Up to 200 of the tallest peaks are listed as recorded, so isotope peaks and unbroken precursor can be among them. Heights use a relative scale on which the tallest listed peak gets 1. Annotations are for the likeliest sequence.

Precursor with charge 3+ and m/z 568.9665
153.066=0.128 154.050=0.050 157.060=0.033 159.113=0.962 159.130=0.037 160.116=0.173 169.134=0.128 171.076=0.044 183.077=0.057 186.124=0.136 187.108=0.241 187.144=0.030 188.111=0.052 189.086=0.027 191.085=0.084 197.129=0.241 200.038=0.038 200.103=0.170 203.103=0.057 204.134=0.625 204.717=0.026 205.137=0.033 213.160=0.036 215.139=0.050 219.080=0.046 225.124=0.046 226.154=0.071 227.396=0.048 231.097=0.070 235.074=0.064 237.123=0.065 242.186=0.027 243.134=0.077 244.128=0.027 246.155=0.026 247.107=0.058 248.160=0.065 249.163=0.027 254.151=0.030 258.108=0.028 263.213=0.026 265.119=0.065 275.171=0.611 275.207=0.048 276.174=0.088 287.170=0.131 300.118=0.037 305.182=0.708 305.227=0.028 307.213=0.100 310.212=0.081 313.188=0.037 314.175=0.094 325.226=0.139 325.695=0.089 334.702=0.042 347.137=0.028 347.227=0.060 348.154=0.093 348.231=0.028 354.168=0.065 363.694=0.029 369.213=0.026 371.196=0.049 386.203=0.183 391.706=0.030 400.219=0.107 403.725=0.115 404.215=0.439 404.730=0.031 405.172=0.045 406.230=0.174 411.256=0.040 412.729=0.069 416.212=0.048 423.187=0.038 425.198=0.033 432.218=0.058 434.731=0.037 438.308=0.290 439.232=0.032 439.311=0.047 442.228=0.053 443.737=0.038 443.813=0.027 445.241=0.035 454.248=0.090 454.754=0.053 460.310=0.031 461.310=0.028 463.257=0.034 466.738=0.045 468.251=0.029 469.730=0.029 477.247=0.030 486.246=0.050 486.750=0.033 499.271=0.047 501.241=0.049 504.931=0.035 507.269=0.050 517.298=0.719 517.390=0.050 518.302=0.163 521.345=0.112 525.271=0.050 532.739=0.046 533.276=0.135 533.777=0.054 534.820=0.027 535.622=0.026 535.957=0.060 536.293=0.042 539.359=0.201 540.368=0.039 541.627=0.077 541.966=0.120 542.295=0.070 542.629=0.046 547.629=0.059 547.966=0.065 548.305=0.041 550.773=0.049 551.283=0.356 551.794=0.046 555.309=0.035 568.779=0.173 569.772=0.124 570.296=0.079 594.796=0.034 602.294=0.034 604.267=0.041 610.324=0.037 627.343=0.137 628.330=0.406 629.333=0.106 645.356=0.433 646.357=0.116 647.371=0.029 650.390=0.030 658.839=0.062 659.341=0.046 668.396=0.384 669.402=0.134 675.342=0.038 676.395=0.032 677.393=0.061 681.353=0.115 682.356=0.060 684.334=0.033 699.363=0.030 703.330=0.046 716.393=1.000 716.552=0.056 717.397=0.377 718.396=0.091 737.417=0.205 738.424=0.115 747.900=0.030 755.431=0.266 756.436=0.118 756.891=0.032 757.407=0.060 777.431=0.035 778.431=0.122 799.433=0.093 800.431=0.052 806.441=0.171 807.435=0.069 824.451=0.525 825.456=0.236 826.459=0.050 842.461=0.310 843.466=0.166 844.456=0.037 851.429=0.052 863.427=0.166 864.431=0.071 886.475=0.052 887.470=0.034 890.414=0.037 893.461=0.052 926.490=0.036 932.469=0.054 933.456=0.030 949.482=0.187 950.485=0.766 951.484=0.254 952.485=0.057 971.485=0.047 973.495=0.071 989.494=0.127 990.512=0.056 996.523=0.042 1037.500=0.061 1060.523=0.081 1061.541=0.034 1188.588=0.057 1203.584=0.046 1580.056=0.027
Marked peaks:
internal-PV-CO	169.13
y2-H2O	186.12
y2-NH3	187.11
internal-IT-CO	187.14
y2-NH3+i	188.11
internal-M(ox)A-CO	191.09
internal-PV	197.13
internal-AQ	200.10
internal-TE-CO	203.10
y2	204.13
y2+i	205.14
internal-VI	213.16
internal-IT	215.14
internal-M(ox)A	219.08
internal-LE-H2O	225.12
b2	226.15
internal-TE	231.10
internal-SM(ox)	235.07
internal-LE	243.13
internal-EAG	258.11
y3	275.17
y3+i	276.17
b3-H2O	307.21
internal-PVI	310.21
internal-AQL	313.19
y6-H2O²⁺	314.18
b3	325.23
b6-H2O²⁺	325.70
b6²⁺	334.70
internal-M(ox)AQ	347.14
b7-H2O²⁺	369.21
y4-H2O	386.20
y8-CH4SO²⁺	400.22
y4	404.22
b8-H2O²⁺	412.73
y8²⁺	432.22
b4	438.31
b4+i	439.31
internal-AQLE	442.23
b9-H2O²⁺	486.25
b9-H2O²⁺+i	486.75
y5	517.30
y5+i	518.30
b5-H2O	521.35
b5	539.36
p-CH4SO³⁺	547.63
p-CH4SO³⁺+i	547.97
p-CH4SO³⁺+2i	548.31
b11²⁺	594.80
y6-H2O	627.34
y6-NH3	628.33
y6-NH3+i	629.33
y6	645.36
y6+i	646.36
b6-H2O	650.39
b6	668.40
b6+i	669.40
y7-NH3	699.36
y7	716.39
y7+i	717.40
y7+2i	718.40
b7-H2O	737.42
b7-H2O+i	738.42
b7	755.43
b7+i	756.44
y8-CH4SO	799.43
y8-CH4SO+i	800.43
b8-H2O	824.45
b8-H2O+i	825.46
b8-H2O+2i	826.46
b8	842.46
b8+i	843.47
y8	863.43
y8+i	864.43
b9-H2O	971.49
y10-CH4SO	973.50
b9	989.49
y10	1037.50
b10	1060.52
b11	1188.59
y12-CH4SO	1203.58
Sequences that fit:
1. KPVITESSM(ox)AQLEAGK | high
PTMs: oxidation on M9
Formula: C72H125N19O26S
Error: +0.8 ppm
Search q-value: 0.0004
Source protein: Large ribosomal subunit protein uL23 (rplW, Q04MN4)
Position in protein: 9-24
Protein's organism: Streptococcus pneumoniae
Residues whose order the peaks leave open: K1-P2, G15-K16

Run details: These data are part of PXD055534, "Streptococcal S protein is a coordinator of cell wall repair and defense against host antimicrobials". Sample species: Streptococcus pneumoniae D39. Recorded for this sample: strain: D39; material: cell lysate; medium: C+Y medium; time: exponential phase (OD600 0.2); extract: GFP-Trap pull-down. Digestion: trypsin. Instrument for these spectra: Orbitrap Exploris 480.